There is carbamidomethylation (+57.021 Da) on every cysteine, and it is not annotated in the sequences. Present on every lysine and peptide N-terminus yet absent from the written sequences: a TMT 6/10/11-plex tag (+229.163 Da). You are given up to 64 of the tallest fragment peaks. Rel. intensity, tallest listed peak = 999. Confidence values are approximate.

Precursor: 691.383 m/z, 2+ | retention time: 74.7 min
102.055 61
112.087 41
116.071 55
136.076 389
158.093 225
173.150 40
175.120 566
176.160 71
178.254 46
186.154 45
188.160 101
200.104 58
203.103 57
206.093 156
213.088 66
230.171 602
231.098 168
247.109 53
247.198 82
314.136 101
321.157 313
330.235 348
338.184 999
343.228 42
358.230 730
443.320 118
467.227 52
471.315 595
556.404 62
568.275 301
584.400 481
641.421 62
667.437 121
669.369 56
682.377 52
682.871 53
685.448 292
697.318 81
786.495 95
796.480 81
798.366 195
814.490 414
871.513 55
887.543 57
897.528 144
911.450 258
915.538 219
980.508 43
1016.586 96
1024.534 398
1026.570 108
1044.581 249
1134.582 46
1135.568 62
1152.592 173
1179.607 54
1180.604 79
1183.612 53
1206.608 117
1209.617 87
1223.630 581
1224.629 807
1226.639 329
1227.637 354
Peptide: QLLTETEYR, near certain
PTMs: only the fixed ones; Chemical formula: C58[13C]4H101N14[15N]O20; Intensity explained: 70%; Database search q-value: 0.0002; From protein: DNA-directed RNA polymerase subunit beta' (rpoC, Q250N9); Location: 154-162; Species: Desulfitobacterium hafniense
Fragment ions: [(175.120, "y1"), (338.184, "y2"), (467.227, "y3"), (568.275, "y4"), (697.318, "y5"), (798.366, "y6"), (911.450, "y7"), (1024.534, "y8"), (358.230, "b1"), (471.315, "b2"), (584.400, "b3"), (685.448, "b4"), (814.490, "b5"), (915.538, "b6"), (1044.581, "b7"), (158.093, "y1-NH3"), (321.157, "y2-NH3"), (667.437, "b4-H2O"), (796.480, "b5-H2O"), (897.528, "b6-H2O"), (1026.570, "b7-H2O"), (330.235, "a1"), (443.320, "a2"), (556.404, "a3"), (786.495, "a5"), (887.543, "a6"), (1016.586, "a7"), (682.377, "precursor-H2O++"), (682.871, "precursor-NH3++"), (203.103, "TE-CO internal"), (213.088, "TE-H2O internal"), (231.098, "TE internal"), (102.055, "Imm-E"), (112.087, "Imm-R-NH3"), (136.076, "Imm-Y"), (230.171, "intact tag")]

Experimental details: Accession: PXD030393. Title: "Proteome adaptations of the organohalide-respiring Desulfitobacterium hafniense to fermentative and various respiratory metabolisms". Biological source: Desulfitobacterium hafniense DCB-2. Sample conditions: strain: DCB-2; material: cells; extract: OFF-Gel peptide fraction; fraction: 02. Digest: trypsin. Instrument: Orbitrap Fusion Lumos (fragmentation by HCD).